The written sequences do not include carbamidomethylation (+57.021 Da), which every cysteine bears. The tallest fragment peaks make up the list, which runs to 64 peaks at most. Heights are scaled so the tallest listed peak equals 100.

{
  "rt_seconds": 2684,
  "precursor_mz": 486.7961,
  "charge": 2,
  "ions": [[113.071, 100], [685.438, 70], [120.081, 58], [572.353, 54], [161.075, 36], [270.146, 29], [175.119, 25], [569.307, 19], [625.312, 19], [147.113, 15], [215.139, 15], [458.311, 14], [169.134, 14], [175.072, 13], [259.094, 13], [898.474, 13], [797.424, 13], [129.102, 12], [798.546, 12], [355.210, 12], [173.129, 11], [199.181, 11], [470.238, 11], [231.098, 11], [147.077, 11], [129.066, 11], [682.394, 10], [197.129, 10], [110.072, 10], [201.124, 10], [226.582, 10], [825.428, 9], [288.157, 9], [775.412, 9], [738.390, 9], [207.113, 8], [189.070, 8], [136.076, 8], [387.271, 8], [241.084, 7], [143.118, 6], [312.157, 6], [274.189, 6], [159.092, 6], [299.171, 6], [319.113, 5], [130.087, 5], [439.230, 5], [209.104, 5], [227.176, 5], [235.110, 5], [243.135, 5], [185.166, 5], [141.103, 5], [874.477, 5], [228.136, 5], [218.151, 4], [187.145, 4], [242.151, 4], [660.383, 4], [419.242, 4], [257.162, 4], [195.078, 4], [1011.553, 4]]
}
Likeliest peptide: SSILNALVR (prob. 0.99)
Modifications: none
Molecular formula: C42H77N13O13
Theoretical neutral mass: 971.5764 Da
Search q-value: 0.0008
Neutral mass: 971.578 Da
Labelled peaks: 147.08 a2+, 175.07 b2+, 175.12 y1+, 257.16 y2-NH3+, 270.15 b3-H2O+, 274.19 y2+, 288.16 b3+, 299.17 int LNA, 387.27 y3+, 458.31 y4+, 572.35 y5+, 685.44 y6+
Another precursor seems to contribute: GMEELTDIVDHAK [z=3] - 147.11 y1+, 189.07 b2+, 218.15 y2+, 355.21 y3+, 470.24 y4+, 569.31 y5+, 682.39 y6+, 1011.55 y9+

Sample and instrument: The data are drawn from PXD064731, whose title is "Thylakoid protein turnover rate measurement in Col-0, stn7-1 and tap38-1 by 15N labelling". The sample was prepared from Arabidopsis thaliana. Sample conditions: strain: Col-0; genotype: wild type; treatment: 15N metabolic labelling. Enzyme: trypsin. Peptides were fragmented with HCD and the spectra were recorded on Orbitrap Exploris 240.